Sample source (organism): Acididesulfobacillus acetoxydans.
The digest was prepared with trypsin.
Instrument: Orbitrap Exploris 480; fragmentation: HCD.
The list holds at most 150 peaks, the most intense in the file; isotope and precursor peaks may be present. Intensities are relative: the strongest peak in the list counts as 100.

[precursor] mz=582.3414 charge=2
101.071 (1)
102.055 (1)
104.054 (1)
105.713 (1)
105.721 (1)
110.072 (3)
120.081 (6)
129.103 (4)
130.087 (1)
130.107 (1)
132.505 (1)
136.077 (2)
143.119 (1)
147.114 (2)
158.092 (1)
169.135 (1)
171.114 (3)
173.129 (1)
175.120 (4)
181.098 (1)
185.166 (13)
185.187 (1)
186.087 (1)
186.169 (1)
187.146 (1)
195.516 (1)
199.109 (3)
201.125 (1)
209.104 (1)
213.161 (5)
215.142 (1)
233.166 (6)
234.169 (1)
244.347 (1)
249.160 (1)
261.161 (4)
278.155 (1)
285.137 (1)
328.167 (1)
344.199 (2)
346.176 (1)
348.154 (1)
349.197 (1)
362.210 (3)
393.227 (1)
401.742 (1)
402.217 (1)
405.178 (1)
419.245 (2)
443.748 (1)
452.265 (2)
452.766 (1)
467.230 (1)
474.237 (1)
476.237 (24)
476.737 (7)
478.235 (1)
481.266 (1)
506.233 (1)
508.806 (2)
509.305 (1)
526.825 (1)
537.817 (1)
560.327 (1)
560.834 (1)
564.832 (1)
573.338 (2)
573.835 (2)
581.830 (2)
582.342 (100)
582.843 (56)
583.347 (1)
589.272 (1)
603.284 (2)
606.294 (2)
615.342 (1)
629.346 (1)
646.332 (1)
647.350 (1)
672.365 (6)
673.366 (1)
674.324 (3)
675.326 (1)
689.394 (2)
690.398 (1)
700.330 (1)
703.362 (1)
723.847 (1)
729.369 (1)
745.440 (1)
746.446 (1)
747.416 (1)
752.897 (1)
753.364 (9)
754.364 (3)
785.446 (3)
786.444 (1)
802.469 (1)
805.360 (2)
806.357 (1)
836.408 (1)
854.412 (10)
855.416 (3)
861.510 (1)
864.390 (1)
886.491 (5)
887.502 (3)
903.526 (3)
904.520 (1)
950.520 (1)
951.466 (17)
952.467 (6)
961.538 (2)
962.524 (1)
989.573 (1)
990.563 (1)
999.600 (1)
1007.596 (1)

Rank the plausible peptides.
  FLTIGGRPFR, secure

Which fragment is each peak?
120.081  imm F
158.092  y1-NH3
175.120  y1
233.166  a2
234.169  a2 iso1
261.161  b2
344.199  b3-H2O
362.210  b3
393.227  y7-NH3²⁺
401.742  y7²⁺
402.217  y3-NH3
419.245  y3
443.748  y8-NH3²⁺
452.265  y8²⁺
452.766  y8²⁺ iso1
508.806  y9²⁺
509.305  y9²⁺ iso1
573.338  parent-H2O²⁺
573.835  parent-H2O²⁺ iso1
582.342  parent²⁺
582.843  parent²⁺ iso1
583.347  parent²⁺ iso2
615.342  y5-NH3
672.365  y6-NH3
673.366  y6-NH3 iso1
689.394  y6
690.398  y6 iso1
745.440  b7
746.446  b7 iso1
785.446  y7-NH3
786.444  y7-NH3 iso1
802.469  y7
886.491  y8-NH3
903.526  y8
989.573  b9
Likely co-fragmented peptide: IVPTFQEAMK/2 at m/z 582.31, with y1 147.114, b2 213.161, y2 278.155, y4 478.235, y5 606.294, y6 753.364, y7 854.412, y8 951.466